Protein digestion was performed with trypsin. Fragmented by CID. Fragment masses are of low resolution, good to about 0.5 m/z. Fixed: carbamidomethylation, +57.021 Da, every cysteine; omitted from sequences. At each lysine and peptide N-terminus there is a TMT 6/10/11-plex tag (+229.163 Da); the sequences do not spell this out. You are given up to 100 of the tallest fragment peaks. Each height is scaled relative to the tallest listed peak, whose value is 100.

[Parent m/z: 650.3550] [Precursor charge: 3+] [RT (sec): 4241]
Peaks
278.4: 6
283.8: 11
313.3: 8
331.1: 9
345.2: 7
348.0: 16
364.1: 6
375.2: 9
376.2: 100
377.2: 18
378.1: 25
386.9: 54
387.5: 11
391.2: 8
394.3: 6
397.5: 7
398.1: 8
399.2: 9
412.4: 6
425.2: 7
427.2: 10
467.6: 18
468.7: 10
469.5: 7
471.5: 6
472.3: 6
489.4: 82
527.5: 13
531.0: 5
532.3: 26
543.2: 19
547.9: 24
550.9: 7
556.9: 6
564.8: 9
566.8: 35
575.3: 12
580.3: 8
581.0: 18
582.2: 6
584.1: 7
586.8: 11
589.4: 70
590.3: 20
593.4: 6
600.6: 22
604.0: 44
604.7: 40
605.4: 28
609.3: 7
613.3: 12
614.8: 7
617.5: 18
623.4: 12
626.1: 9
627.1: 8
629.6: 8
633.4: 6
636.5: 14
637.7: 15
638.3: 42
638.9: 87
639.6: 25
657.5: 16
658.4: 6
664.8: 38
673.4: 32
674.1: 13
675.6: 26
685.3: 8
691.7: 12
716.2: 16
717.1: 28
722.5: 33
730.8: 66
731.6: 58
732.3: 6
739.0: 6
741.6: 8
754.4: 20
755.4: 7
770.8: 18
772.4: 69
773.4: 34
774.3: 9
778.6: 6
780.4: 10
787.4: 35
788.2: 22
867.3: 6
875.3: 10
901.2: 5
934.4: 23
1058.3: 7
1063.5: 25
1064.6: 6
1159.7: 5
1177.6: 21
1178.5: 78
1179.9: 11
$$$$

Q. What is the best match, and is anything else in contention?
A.
1) LEMIAM(+15.99)ENPADLK | probable

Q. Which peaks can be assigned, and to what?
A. 376.2 y1; 489.4 y2; 772.4 y5; 386.9 y5^2; 617.5 y9^2; 674.1 y10^2; 716.2 b4; 934.4 b6; 467.6 b6^2; 1063.5 b7; 532.3 b7^2; 1177.6 b8; 589.4 b8^2; 638.3 b9^2; 673.4 b10^2; 730.8 b11^2; 657.5 y4-H2O; 754.4 y5-H2O; 580.3 b8-H2O^2; 575.3 a3; 787.4 b5 or b12^2; 377.2 y1 13C; 773.4 y5 13C; 1064.6 b7 13C